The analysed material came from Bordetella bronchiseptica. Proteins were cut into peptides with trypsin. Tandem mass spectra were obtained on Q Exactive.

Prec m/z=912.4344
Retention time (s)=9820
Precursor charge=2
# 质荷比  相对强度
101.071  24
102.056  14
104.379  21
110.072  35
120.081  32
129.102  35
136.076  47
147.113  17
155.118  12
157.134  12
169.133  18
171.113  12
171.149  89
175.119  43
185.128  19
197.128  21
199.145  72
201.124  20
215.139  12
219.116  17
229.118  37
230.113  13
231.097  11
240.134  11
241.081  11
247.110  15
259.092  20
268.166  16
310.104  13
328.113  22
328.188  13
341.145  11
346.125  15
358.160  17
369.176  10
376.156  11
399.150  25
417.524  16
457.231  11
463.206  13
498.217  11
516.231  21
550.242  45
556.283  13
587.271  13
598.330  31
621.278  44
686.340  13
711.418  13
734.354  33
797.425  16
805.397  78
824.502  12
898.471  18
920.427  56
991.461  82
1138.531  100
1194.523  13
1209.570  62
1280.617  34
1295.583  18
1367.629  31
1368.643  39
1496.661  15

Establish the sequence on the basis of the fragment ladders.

Precursor m/z = 912.4344, charge = 2+, neutral mass = 1822.854 Da.

y series, read from the C-terminus, beginning at water plus a proton (19.018):
y1 175.119: +156.101 = R
y3 463.206: +288.087 = a gap that could be C(+57.02) + Q
y4 550.242: +87.036 = S
y5 621.278: +71.036 = A
y6 734.354: +113.076 = L/I
y7 805.397: +71.043 = A
y8 920.427: +115.030 = D
y9 991.461: +71.034 = A
y10 1138.531: +147.070 = F
y11 1209.570: +71.039 = A
y12 1280.617: +71.047 = A
y13 1367.629: +87.012 = S
y14 1496.661: +129.032 = E
Delta (MH+ - last y): 327.20 = unidentified residues

b ions in order from the N-terminus, measured from a proton (1.007):
b2 199.145: +198.138 = maybe V + V
b3 328.188: +129.043 = E
b4 457.231: +129.043 = E
b 686.340: +229.109 = a gap that could be Q + T

Combined: (198.138 Da)EESAAFADALAS(288.087 Da)R. These steps give only the mass of each gap. Read L as L or I.

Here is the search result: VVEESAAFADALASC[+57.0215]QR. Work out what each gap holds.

198.138: VV, 198.137 by calculation
288.087: C[+57.0215]Q, 288.089 by calculation
The whole peptide comes to 1822.852 Da, against 1822.854 measured.

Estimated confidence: confident, 99%
Peak annotations: 101.07 imm(Q); 102.06 imm(E); 120.08 imm(F); 157.13 int. AL-CO; 171.15 a2; 175.12 y1; 185.13 int. AL; 199.15 b2; 201.12 int. VE-CO; 229.12 int. VE; 230.11 int. SAA; 231.10 int. EE-CO; 241.08 int. EE-H2O; 259.09 int. EE; 328.11 int. EES-H2O; 328.19 b3; 346.13 int. EES; 358.16 int. VEE; 457.23 b4; 463.21 y3; 550.24 y4; 621.28 y5; 686.34 b7; 734.35 y6; 805.40 y7; 920.43 y8; 991.46 y9; 1138.53 y10; 1209.57 y11; 1280.62 y12; 1367.63 y13; 1368.64 y13 13C; 1496.66 y14